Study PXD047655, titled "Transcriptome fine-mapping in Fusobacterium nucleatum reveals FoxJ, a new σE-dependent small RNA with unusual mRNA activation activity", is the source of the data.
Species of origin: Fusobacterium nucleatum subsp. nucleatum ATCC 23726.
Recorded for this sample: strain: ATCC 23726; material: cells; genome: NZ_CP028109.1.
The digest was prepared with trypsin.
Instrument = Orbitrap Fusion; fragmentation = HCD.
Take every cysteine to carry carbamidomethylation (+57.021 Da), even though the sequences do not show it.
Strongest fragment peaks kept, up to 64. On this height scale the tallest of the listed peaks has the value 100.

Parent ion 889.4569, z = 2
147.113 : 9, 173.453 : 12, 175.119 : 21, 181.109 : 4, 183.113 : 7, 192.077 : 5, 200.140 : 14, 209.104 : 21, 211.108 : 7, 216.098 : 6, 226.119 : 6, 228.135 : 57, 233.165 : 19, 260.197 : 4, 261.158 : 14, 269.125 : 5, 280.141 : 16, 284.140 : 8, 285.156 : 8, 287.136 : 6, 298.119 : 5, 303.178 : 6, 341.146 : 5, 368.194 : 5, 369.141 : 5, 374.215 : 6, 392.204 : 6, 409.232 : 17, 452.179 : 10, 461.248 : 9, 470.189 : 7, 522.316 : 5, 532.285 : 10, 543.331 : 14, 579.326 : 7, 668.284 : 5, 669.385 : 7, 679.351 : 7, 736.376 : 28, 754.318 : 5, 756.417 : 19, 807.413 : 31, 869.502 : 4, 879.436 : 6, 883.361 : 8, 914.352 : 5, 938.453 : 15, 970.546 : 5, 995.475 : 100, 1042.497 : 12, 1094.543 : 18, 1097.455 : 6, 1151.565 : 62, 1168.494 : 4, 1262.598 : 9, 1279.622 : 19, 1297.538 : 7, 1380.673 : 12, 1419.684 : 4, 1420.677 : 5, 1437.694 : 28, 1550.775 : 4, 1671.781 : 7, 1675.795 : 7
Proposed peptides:
  INIGTQGVGMAGFASAGAR (confidence 99%)
Formula: C75H124N24O24S | Calculated monoisotopic mass: 1776.8941 Da | Mass error: +2.9 ppm | Share of listed intensity explained: 61% | Cleavages seen: 16 of 18 | Precursor neutral mass: 1776.899 Da
Ions assigned:
mz,ion
175.119,y1
303.178,y3
374.215,y4
461.248,y5
532.285,y6
679.351,y7
736.376,y8
807.413,y9
938.453,y10
995.475,y11
1094.543,y12
1151.565,y13
1279.622,y14
1380.673,y15
1437.694,y16
1550.775,y17
228.135,b2
1262.598,y14-NH3
1419.684,y16-H2O
1420.677,y16-NH3
211.108,b2-NH3
200.140,a2
216.098,int(SAG)
269.125,int(GTQ-H2O)
285.156,int(NIG)
287.136,int(GTQ)